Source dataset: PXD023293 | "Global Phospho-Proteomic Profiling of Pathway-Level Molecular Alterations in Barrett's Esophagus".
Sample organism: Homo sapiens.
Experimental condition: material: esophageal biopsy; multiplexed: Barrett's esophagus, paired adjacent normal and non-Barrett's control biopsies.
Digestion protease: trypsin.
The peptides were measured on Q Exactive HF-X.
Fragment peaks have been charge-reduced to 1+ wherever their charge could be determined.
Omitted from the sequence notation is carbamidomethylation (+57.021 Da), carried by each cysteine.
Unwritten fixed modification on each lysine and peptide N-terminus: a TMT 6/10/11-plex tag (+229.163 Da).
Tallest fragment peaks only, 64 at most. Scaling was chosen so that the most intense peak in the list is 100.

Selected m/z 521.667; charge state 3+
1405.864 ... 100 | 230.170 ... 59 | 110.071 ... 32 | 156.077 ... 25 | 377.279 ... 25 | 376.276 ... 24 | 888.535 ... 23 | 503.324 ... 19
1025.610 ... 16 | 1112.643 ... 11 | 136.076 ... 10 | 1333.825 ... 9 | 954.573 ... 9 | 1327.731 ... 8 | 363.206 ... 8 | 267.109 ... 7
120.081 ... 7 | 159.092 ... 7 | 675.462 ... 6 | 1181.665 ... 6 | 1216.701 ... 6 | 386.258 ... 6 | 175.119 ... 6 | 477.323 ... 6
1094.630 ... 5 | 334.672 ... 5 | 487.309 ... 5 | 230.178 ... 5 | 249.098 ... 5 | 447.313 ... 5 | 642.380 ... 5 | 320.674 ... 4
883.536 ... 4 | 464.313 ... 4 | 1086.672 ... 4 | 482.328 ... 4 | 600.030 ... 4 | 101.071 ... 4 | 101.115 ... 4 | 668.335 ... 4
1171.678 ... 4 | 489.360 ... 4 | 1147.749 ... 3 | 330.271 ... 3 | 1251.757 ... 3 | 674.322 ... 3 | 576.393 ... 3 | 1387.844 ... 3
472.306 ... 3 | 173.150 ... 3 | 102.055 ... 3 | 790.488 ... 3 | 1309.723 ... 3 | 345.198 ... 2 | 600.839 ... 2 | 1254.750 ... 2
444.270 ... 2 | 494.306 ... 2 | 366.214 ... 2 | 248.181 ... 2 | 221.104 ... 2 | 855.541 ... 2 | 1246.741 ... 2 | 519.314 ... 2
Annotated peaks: 230.170 intact tag, 376.276 y1, 888.535 b3, 159.092 imm W, 675.462 y4, 477.323 y2, 1086.672 b5, 1147.749 y6, 576.393 y3, 790.488 y5, 494.306 b4++
Sequences that fit:
1. WKDVVTK (probable, 90%)
Mods: only the fixed ones; Molecular formula: C65[13C]12H126N13[15N]3O17; Protein's organism: Homo sapiens; Observed mass: 1561.979 Da; Order not shown by the fragments: none